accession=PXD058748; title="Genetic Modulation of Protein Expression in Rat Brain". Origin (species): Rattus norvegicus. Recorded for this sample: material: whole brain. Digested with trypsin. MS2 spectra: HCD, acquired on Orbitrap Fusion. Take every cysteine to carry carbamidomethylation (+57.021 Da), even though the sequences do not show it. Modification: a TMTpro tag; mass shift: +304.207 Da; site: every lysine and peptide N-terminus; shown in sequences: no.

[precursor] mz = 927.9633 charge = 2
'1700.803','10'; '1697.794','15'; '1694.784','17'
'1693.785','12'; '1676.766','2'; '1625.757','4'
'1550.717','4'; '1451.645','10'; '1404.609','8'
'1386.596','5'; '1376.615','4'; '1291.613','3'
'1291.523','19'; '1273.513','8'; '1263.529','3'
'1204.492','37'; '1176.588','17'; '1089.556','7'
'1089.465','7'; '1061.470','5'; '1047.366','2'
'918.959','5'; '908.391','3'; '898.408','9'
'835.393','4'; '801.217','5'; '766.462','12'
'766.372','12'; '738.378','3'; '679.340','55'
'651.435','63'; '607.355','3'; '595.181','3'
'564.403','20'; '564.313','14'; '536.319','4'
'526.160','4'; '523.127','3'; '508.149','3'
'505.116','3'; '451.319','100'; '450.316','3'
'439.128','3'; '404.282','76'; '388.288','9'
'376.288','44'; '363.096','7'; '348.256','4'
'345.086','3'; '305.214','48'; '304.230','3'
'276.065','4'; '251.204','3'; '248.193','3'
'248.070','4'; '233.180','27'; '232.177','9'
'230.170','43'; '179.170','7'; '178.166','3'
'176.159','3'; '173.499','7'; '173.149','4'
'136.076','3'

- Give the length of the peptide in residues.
  The peptide has 10 residues.

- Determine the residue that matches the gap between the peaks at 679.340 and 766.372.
  Observed 87.032, residue mass 87.032, matched to serine (S).

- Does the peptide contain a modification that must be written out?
  No, none.

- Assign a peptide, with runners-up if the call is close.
  1) VCDSCYDSIK - confident

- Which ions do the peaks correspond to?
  {"imm. Y": 136.076, "internal SC": 248.070, "internal CD": 276.065, "intact tag": 305.214, "internal CDS-H2O": 345.086, "internal CDS": 363.096, "a1": 376.288, "b1": 404.282, "internal CYD": 439.128, "y1": 451.319, "internal CDSC": 523.127, "internal DSCY": 526.160, "a2": 536.319, "b2": 564.313, "y2": 564.403, "y3": 651.435, "b3": 679.340, "a4": 738.378, "b4": 766.372, "y4": 766.462, "b5-H2O": 908.391, "precursor-H2O++": 918.959, "a6": 1061.470, "b6": 1089.465, "y6": 1089.556, "y7": 1176.588, "b7": 1204.492, "a8": 1263.529, "b8-H2O": 1273.513, "b8": 1291.523, "y8": 1291.613, "a9": 1376.615, "b9-H2O": 1386.596, "b9": 1404.609, "y9": 1451.645}

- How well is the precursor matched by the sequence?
  The theoretical m/z is 927.9647, which gives an error of -1.5 ppm.

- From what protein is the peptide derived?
  WD repeat and FYVE domain-containing protein 1 (Wdfy1, A0A0G2K3L8), residues 343 to 352.

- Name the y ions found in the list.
  y1, y2, y3, y4, y6, y7, y8 and y9.